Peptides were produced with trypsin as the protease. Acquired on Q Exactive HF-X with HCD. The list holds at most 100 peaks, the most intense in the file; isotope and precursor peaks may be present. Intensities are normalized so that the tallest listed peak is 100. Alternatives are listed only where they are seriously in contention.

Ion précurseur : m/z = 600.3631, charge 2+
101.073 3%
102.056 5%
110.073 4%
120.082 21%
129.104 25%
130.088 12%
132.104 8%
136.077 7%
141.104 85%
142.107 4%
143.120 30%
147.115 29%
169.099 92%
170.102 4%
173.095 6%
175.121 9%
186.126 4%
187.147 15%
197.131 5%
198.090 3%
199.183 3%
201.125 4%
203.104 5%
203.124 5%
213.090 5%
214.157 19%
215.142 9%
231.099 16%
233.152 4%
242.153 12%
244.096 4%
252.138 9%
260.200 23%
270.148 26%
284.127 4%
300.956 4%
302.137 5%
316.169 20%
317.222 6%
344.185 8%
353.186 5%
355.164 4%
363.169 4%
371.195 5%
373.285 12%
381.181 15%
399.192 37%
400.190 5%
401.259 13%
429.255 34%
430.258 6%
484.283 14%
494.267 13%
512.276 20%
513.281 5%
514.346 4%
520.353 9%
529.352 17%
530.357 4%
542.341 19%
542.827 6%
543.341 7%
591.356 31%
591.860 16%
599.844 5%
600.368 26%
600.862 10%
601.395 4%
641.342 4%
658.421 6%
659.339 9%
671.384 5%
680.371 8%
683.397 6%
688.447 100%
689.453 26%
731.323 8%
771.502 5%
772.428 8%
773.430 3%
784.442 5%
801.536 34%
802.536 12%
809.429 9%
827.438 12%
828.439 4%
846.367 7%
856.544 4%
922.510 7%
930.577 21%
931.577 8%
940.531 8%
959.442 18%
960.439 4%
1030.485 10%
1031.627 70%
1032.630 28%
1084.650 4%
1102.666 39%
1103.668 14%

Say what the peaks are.
147.12 (y1), 260.20 (y2), 373.29 (y3), 520.35 (y4), 688.45 (y6), 801.54 (y7), 930.58 (y8), 1031.63 (y9), 1102.67 (y10), 169.10 (b2), 270.15 (b3), 399.19 (b4), 512.28 (b5), 680.37 (b7), 827.44 (b8), 940.53 (b9), 129.10 (y1-H2O), 130.09 (y1-NH3), 1084.65 (y10-H2O), 542.83 (y10-H2O++), 252.14 (b3-H2O), 381.18 (b4-H2O), 494.27 (b5-H2O), 809.43 (b8-H2O), 922.51 (b9-H2O), 141.10 (a2), 242.15 (a3), 371.20 (a4), 484.28 (a5), 591.36 (precursor-H2O++), 173.10 (int. AT), 203.10 (int. TE-CO), 213.09 (int. TE-H2O), 231.10 (int. TE), 284.13 (int. ATE-H2O), 302.14 (int. ATE), 316.17 (int. PAF), 344.19 (int. TEL), 429.26 (int. LPAF), 542.34 (int. PAFII), 102.06 (Imm-E), 120.08 (Imm-F), 142.11 (a2 isotope), 170.10 (b2 isotope), 430.26 (int. LPAF isotope), 513.28 (b5 isotope), 543.34 (int. PAFII isotope), 591.86 (precursor-H2O++ isotope), 689.45 (y6 isotope), 802.54 (y7 isotope), 828.44 (b8 isotope), 931.58 (y8 isotope), 1032.63 (y9 isotope), 1103.67 (y10 isotope)

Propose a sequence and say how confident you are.
PATELPAFIIK
How sure: very high